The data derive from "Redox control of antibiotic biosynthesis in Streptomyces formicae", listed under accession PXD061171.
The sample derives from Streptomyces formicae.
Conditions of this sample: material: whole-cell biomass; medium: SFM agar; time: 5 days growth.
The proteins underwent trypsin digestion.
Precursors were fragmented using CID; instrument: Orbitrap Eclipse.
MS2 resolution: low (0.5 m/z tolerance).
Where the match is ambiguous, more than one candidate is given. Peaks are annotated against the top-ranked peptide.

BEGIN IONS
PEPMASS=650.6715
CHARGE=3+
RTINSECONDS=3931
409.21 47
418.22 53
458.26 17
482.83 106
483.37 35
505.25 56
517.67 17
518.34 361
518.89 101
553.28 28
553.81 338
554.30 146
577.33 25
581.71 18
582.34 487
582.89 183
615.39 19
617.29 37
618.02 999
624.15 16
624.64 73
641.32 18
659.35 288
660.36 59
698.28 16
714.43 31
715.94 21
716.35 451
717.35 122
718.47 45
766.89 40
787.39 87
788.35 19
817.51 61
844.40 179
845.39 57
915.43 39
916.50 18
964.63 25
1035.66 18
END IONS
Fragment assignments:
y_4	418.22
b_7(2+)	482.83
y_5	505.25
b_8(2+)	518.34
b_9(2+)	553.81
b_10(2+)	582.34
b_11(2+)	618.02
y_7	659.35
y_7+i	660.36
b_14-H2O(2+)	714.43
y_8	716.35
y_8+i	717.35
b_15(2+)	766.89
y_9	787.39
y_9+i	788.35
b_6	817.51
y_10	844.40
y_10+i	845.39
y_11	915.43
y_11+i	916.50
b_7	964.63
Possible peptides:
  (tmtpro)-GADAVVFAAGAGPGSGADR	very high, 99%
Modified residues: a TMTpro tag on the N-terminus | Error: -0.0 ppm | Explained intensity: 82% | Cleavages seen: 9 of 18 | Protein match: Cytosine deaminase (KY5_4766c, A0A291QE80) | Residues: 66-84 | Protein's organism: Streptomyces formicae | Neutral mass: 1948.993 Da | Stretches of unproven order: G1-V6, P13-G14, G16-R19